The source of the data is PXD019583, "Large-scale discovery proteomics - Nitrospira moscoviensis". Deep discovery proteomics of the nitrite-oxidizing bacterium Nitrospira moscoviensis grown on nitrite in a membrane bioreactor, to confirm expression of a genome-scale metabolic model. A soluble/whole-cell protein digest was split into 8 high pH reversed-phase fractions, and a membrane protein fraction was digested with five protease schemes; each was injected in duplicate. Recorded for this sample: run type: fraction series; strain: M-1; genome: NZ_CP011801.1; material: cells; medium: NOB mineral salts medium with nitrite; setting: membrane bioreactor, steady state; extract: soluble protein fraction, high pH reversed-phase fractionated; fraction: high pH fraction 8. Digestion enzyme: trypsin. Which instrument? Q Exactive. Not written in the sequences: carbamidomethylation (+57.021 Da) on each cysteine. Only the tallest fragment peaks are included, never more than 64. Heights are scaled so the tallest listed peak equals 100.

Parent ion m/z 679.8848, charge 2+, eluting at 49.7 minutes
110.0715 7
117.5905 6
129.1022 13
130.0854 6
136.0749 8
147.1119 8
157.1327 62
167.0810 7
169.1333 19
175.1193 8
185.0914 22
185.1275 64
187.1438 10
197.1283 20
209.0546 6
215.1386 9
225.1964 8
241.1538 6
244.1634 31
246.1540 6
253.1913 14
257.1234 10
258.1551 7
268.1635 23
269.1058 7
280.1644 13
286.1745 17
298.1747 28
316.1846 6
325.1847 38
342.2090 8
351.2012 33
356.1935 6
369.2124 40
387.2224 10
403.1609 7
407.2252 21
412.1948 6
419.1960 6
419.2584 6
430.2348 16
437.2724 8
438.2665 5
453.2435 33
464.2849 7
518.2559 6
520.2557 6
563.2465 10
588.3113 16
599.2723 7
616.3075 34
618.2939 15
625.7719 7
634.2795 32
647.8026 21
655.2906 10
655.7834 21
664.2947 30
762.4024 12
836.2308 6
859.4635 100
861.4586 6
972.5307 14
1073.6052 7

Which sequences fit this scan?
  ALTTLPVQQYPK: 0.99

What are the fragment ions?
147.1119 -> y1, 244.1634 -> y2, 407.2252 -> y3, 762.4024 -> y6, 859.4635 -> y7, 430.2348 -> y7^2+, 1073.6052 -> y9, 185.1275 -> b2, 286.1745 -> b3, 387.2224 -> b4, 129.1022 -> y1-18, 130.0854 -> y1-17, 518.2559 -> y4-17, 268.1635 -> b3-18, 369.2124 -> b4-18, 157.1327 -> a2, 169.1333 -> int(PV-28), 187.1438 -> int(LT-28), 197.1283 -> int(PV), 215.1386 -> int(LT), 257.1234 -> int(QQ), 298.1747 -> int(LTT-18), 316.1846 -> int(LTT), 325.1847 -> int(PVQ), 356.1935 -> int(VQQ), 438.2665 -> int(LPVQ), 453.2435 -> int(PVQQ), 616.3075 -> int(PVQQY), 136.0749 -> imm Y

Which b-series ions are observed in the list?
b2, b3 and b4.

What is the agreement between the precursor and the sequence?
The m/z should be 679.8876 in theory, so the error is -4.0 ppm.

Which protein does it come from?
Multidrug efflux system protein (NITMOv2_0022, A0A0K2G680), residues 29 to 40.